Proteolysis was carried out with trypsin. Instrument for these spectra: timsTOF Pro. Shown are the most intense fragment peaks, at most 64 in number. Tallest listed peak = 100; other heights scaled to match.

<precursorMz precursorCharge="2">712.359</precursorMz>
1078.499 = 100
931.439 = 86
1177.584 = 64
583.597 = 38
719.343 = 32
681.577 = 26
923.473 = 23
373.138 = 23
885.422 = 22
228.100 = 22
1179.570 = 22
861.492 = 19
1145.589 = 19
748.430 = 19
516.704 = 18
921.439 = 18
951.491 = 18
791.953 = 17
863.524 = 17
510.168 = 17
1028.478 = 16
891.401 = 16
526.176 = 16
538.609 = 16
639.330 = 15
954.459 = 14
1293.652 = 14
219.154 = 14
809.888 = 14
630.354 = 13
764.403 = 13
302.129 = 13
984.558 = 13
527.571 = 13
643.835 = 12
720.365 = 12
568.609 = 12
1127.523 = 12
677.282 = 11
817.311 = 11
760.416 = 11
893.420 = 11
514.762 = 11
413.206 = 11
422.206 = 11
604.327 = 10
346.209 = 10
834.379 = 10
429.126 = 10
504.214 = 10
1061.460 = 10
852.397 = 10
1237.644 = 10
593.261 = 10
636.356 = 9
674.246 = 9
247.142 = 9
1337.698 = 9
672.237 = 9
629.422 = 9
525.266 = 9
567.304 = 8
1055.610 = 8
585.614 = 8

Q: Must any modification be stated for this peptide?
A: No, none.

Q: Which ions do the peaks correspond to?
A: 247.142 = b2 | 346.209 = b3 | 604.327 = y5 | 719.343 = y6 | 834.379 = y7 | 931.439 = y8 | 1061.460 = y9-NH3 | 1078.499 = y9 | 1177.584 = y10

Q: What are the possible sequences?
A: FVVFPDDSEQLK, probability 0.99

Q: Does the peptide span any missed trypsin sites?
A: No missed cleavages.

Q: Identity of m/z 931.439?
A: m/z 931.439 is labelled y8, which refers to the last 8 residues (PDDSEQLK), charge 1+.

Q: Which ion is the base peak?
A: The ion y9 gives the peak at m/z 1078.499; it corresponds to the last 9 residues (FPDDSEQLK), charge 1+.